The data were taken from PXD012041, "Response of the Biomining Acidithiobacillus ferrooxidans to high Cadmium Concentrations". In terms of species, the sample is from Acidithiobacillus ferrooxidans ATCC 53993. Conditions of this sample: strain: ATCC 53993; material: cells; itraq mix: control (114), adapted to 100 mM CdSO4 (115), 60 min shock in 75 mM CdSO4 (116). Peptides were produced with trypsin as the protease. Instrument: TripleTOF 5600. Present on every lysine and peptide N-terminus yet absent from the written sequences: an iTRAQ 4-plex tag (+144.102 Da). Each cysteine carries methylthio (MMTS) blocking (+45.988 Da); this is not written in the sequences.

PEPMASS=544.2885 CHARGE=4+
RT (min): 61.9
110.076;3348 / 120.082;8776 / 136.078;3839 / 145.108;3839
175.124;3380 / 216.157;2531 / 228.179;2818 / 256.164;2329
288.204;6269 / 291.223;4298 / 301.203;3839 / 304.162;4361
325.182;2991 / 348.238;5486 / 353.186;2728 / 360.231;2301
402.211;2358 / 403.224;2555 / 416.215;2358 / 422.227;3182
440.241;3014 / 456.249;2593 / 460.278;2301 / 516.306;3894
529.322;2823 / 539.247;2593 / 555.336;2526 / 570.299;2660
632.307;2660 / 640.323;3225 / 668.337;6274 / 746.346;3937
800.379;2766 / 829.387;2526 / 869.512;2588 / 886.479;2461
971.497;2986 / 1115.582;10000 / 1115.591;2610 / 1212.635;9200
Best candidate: AHSVEFFPPKNAAGEER (confidence 0.90)
Modifications: only the fixed ones | Formula: C92[13C]6H148N26[15N]2O28 | Precursor error: +4.1 ppm | Share of listed intensity explained: 38% | Backbone bonds with an ion: 7 of 16 | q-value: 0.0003 | Order taken from the database: A1-S3, V4-E5, P9-K10, A12-E15, E16-R17
Assigned peaks:
304.162: y2
632.307: y6
746.346: y7
1115.591: y9
1212.635: y10
440.241: b3
668.337: b5
971.497: y16-NH3++
422.227: b3-H2O
529.322: int. KNAA
555.336: int. PKNA
120.082: imm(F)
145.108: intact tag